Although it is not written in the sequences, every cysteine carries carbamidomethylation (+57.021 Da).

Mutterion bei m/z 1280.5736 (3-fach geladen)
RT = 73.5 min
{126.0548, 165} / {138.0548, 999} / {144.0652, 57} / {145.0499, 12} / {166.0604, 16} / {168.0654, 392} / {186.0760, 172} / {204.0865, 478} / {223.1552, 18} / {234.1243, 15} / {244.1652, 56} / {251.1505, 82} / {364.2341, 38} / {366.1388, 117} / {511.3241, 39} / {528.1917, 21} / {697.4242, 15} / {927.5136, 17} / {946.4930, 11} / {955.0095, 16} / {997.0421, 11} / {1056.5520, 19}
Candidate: LHINYNNLTESVGPLPK plus an N-glycan near 1931 Da; its composition is open - 0.90
Measured neutral mass: 3838.699 Da
What each peak is: HexNAc fragment oxonium (138.0548) | HexNAc fragment oxonium (144.0652) | HexNAc-2H2O oxonium (168.0654) | HexNAc-H2O oxonium (186.0760) | HexNAc oxonium (204.0865) | a2 (223.1552) | y2 (244.1652) | b2 (251.1505) | b3 (364.2341) | HexHexNAc oxonium (366.1388) | y5 (511.3241) | Hex2HexNAc oxonium (528.1917) | y7 (697.4242) | y9 (927.5136) | Y0++ (955.0095) | Y1++ (1056.5520)

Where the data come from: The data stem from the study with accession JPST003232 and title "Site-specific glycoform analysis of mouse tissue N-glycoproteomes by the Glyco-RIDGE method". Sample source (organism): Mus musculus. Sample conditions: material: testis. Protease: trypsin. The measurements were made on LTQ Orbitrap Velos.